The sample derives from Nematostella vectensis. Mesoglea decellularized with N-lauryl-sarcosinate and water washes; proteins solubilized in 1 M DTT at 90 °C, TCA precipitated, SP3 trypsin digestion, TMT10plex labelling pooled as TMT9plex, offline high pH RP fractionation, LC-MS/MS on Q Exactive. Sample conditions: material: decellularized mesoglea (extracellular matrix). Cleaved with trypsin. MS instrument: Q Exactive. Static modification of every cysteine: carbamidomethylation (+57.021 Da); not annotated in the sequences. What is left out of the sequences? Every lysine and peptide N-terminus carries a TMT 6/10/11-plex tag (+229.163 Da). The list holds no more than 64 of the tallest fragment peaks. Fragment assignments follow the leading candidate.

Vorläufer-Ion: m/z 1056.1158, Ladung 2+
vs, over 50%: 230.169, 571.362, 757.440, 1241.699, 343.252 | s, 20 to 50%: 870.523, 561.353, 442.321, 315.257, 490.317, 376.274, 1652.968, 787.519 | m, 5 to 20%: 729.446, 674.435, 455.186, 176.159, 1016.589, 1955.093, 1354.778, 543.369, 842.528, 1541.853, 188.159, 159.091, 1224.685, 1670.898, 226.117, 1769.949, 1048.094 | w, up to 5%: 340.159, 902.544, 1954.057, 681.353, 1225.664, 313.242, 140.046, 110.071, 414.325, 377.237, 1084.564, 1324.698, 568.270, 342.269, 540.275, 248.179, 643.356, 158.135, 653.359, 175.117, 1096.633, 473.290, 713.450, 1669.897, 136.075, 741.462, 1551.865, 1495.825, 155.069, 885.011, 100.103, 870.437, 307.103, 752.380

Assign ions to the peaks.
y1 +K 376.274
y2 +N 490.317
y3 +A 561.353
y4 +L 674.435
y5 +L 787.519
y6 +D 902.544
y7 +N 1016.589
y9 +PQ 1241.699
y10 +L 1354.778
y12 +EW 1669.897
b1 +I 343.252
b2 +V 442.321
b3 +E 571.362
b4 +W 757.440
b5 +L 870.523
b9 1324.698
y2-NH3 473.290
a1 315.257
a2 414.325
a3 543.369
a4 729.446
a5 842.528
internal PQ 226.117
internal PQN 340.159
internal PQND 455.186
internal PQNDL 568.270
internal PQNDLL 681.353
imm(W) 159.091
tag ion 230.169

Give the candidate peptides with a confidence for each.
IVEWLPQNDLLANK
Probability correct: 99%

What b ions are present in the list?
b1, b2, b3, b4, b5 and b9.

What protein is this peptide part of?
Glucuronosyltransferase (NEMVEDRAFT_v1g111143, A7SAP9), residues 209 to 222.

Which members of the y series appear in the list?
y1, y2, y3, y4, y5, y6, y7, y9, y10 and y12.

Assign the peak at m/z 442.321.
The peak at m/z 442.321 is b2: the first 2 residues (IV), charge 1+.